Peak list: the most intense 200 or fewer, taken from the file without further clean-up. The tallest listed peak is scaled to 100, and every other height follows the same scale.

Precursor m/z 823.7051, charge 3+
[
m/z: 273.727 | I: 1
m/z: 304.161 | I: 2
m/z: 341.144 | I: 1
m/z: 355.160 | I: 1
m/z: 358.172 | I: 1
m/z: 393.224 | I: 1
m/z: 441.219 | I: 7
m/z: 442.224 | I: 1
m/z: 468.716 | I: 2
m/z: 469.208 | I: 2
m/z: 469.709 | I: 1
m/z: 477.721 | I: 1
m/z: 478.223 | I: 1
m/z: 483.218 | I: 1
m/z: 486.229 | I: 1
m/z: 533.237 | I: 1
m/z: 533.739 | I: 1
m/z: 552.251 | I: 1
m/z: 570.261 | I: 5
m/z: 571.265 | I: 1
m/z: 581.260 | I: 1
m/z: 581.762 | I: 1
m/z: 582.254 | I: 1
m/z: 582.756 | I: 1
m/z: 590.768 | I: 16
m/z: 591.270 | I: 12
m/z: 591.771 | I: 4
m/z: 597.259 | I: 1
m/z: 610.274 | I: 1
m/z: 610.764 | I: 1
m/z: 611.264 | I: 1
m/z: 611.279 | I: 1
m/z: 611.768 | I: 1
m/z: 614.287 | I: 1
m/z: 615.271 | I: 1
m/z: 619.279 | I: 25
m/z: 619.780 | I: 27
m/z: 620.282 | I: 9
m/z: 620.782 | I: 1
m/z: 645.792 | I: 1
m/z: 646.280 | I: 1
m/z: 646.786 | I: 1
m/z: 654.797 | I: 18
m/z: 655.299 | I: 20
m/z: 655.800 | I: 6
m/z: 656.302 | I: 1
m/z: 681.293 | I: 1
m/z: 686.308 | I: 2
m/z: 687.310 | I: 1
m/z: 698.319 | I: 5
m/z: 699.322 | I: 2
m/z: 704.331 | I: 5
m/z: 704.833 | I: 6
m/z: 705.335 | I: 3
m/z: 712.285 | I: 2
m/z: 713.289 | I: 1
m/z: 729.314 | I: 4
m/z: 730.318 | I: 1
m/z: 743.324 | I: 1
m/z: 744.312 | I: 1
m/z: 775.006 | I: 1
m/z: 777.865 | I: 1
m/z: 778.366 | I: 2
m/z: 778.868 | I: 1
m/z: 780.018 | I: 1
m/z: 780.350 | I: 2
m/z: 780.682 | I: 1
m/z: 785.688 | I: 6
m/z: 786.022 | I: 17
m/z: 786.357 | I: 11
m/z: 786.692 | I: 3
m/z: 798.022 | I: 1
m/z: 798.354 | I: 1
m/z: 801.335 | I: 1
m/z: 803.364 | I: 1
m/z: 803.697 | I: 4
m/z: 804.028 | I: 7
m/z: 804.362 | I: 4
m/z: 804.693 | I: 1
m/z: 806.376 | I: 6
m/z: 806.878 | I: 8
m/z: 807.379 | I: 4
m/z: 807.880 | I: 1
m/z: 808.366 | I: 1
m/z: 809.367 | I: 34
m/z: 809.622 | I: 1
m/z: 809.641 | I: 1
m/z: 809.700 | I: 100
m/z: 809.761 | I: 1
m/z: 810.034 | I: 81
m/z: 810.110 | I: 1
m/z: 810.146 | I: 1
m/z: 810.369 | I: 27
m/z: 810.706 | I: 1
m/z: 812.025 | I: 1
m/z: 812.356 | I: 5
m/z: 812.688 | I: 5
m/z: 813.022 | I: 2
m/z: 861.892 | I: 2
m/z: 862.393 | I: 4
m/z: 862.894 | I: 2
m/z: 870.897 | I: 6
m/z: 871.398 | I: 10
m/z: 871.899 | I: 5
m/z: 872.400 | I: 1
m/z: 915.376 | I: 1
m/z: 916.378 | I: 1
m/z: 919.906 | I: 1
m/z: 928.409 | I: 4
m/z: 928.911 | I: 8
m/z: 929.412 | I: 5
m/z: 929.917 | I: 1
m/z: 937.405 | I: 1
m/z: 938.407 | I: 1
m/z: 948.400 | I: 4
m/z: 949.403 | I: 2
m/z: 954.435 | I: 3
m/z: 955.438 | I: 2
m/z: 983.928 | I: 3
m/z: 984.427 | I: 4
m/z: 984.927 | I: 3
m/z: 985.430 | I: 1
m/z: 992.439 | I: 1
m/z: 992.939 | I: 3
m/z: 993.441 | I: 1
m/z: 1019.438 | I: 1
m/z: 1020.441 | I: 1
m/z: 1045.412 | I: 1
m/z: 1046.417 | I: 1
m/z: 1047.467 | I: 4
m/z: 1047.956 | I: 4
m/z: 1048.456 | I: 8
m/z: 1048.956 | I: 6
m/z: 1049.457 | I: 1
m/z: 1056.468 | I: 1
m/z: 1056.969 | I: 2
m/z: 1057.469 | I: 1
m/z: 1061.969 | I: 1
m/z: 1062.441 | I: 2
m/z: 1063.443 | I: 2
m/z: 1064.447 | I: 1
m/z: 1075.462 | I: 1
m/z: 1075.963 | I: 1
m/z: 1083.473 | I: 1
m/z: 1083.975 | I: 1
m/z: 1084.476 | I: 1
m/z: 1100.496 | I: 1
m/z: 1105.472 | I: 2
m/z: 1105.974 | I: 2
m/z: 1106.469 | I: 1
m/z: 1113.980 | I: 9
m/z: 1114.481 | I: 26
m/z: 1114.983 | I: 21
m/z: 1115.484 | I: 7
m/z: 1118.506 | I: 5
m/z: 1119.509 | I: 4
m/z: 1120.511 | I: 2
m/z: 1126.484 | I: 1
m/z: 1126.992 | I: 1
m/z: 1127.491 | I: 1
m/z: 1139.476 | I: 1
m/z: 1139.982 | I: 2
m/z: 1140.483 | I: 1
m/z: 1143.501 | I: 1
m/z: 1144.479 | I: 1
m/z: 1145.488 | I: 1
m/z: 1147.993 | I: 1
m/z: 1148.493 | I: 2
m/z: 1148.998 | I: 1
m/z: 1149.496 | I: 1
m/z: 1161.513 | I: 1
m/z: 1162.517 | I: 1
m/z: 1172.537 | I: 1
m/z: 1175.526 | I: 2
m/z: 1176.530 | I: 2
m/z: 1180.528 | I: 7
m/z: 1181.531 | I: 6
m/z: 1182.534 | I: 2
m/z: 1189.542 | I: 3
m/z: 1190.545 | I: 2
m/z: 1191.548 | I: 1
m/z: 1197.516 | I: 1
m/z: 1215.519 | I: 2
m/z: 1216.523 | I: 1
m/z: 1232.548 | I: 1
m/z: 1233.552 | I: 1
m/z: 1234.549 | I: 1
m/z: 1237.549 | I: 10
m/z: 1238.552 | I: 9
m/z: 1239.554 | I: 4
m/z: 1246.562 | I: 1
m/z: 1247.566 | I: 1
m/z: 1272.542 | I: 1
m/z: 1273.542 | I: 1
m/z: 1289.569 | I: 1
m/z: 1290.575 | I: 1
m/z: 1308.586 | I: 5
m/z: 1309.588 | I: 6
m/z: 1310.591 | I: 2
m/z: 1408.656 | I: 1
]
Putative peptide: LNRDDDSDVHSPRYSFSDDTK, very low
Neutral mass: 2468.093 Da
Assignments: 1118.506 y(9), 870.897 y(15)++, 928.409 y(16)++, 614.287 b(5), 729.314 b(6), 1100.496 y(9)-H2O, 861.892 y(15)-H2O++, 862.393 y(15)-NH3++, 919.906 y(16)-NH3++, 597.259 b(5)-NH3, 712.285 b(6)-NH3, 713.289 b(6)-NH3 13C, 730.318 b(6) 13C, 862.894 y(15)-NH3++ 13C, 871.398 y(15)++ 13C, 871.899 y(15)++ 13C2, 872.400 y(15)++ 13C3, 928.911 y(16)++ 13C, 929.412 y(16)++ 13C2, 929.917 y(16)++ 13C3, 1119.509 y(9) 13C, 1120.511 y(9) 13C2

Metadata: The sample analysed here came from Mus musculus. Digestion: trypsin. Note that the data were acquired on LTQ Orbitrap with CID fragmentation.